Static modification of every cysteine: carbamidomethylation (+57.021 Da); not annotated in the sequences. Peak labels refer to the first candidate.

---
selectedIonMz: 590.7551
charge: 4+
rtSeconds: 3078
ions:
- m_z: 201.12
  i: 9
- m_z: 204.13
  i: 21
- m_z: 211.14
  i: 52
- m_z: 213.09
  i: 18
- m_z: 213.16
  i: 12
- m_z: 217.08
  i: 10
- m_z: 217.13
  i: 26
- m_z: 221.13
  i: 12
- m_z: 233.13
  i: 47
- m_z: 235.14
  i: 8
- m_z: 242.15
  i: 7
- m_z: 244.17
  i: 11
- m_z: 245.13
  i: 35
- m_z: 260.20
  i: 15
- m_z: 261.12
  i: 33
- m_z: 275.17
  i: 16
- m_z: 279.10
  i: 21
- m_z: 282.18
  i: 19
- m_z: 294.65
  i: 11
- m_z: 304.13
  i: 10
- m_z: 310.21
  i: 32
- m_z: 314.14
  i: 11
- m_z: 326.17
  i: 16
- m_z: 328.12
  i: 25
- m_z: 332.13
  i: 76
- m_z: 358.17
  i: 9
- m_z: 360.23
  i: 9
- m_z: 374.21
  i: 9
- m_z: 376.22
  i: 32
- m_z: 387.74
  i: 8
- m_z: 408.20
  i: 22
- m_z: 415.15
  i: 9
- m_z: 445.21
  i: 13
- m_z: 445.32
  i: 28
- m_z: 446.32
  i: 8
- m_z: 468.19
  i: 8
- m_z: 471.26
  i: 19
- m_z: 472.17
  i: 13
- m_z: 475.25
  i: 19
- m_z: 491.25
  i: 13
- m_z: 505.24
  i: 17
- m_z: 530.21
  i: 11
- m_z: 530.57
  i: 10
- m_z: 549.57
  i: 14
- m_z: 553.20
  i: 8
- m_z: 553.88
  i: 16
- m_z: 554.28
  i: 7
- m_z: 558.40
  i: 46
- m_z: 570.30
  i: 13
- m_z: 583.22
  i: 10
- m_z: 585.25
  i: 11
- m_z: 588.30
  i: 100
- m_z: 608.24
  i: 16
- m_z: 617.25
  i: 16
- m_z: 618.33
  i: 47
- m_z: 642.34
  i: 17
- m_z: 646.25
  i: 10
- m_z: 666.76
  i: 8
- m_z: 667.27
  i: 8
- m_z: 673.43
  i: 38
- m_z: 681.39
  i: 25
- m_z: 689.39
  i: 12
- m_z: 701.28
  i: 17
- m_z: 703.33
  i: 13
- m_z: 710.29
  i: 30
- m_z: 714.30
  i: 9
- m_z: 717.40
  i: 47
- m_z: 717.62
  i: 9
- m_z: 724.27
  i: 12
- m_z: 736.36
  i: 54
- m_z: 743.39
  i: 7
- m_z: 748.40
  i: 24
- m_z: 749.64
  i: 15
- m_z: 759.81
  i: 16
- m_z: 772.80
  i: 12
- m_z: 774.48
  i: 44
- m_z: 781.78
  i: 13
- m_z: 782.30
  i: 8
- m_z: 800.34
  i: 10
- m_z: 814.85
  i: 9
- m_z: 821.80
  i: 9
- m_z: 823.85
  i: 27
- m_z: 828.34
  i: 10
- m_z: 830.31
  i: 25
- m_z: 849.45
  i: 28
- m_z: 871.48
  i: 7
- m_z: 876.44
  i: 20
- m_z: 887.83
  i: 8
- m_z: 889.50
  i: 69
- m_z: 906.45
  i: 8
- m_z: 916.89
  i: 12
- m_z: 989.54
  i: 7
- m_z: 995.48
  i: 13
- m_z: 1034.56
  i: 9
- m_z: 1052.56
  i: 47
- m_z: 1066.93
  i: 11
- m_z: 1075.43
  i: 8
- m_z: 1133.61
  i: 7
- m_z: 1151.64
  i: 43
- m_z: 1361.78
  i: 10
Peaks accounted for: y2+ +GK (204.13), y3+ +A (275.17), y4+ +T (376.22), y5+ +D (491.25), y6+ +P (588.30), y6++ (294.65), y7+ +D (703.33), y11++ (617.25), y12++ +W (710.29), y15++ +GGL (823.85), y17++ +GE (916.89), y20++ +DDS (1075.43), b2+ +LP (211.14), b3+ +D (326.17), b6+ +DSG (585.25), b7+ +E (714.30), b9+ +GG (828.34), y11-H2O++ (608.24), y12-H2O++ (701.28), y15-H2O++ (814.85), y20-NH3++ (1066.93), int(PDT) (314.14), int(PDD) (328.12), int(PDDS) (415.15), int(PDDSG) (472.17)
Call: LPDDSGEGGLWVTYEDPDTAGK and a calcium ion in place of two protons (+37.947 Da), position not fixed by the fragments 0.90

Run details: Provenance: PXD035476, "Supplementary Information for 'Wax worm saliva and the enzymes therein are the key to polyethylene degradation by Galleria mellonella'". Source species: Galleria mellonella. Conditions of this sample: material: saliva; time: larva; medium: beeswax. The protein sample was treated with trypsin for digestion. Run on Q Exactive HF.